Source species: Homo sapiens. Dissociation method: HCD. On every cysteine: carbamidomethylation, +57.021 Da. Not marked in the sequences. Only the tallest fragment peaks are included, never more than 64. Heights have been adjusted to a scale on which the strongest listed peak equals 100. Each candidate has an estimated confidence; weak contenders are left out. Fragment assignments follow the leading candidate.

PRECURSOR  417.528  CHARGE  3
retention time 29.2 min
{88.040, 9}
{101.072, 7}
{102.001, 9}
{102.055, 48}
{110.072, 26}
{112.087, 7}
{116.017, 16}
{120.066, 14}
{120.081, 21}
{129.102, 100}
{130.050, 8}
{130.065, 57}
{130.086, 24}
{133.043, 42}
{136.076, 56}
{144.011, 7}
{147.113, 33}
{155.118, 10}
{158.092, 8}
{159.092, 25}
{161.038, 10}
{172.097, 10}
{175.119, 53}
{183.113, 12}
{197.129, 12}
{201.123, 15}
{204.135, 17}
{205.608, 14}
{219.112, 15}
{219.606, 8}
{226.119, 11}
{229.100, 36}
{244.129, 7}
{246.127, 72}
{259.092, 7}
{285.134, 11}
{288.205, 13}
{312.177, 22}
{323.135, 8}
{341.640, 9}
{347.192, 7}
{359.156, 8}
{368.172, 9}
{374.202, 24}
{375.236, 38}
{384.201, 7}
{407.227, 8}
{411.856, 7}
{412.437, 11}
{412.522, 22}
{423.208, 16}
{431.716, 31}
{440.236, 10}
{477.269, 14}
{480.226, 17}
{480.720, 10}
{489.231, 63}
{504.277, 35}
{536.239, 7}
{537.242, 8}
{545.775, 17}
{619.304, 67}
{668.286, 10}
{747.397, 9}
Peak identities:
88.040 → imm. D
102.055 → imm. E
112.087 → imm. R-NH3
133.043 → a1
158.092 → y1-NH3
175.119 → y1
244.129 → y4-NH3++
246.127 → a2
288.205 → y2
359.156 → internal DDK
374.202 → y6++
375.236 → y3
411.856 → p-NH3+++
423.208 → y7-NH3++
431.716 → y7++
480.226 → y8-H2O++
480.720 → y8-NH3++
489.231 → y8++
504.277 → y4
545.775 → y9++
619.304 → y5
747.397 → y6
Peptide candidates: {"CLDDKDESIR": 0.99}
Mods: only the fixed ones
Calculated monoisotopic mass: 1249.5609 Da
Share of listed intensity explained: 45%
Bonds covered: 9 of 9
From protein: AP-3 complex subunit delta-1 (AP3D1, O14617)
Protein positions: 348-357
Residues the ladder does not order: none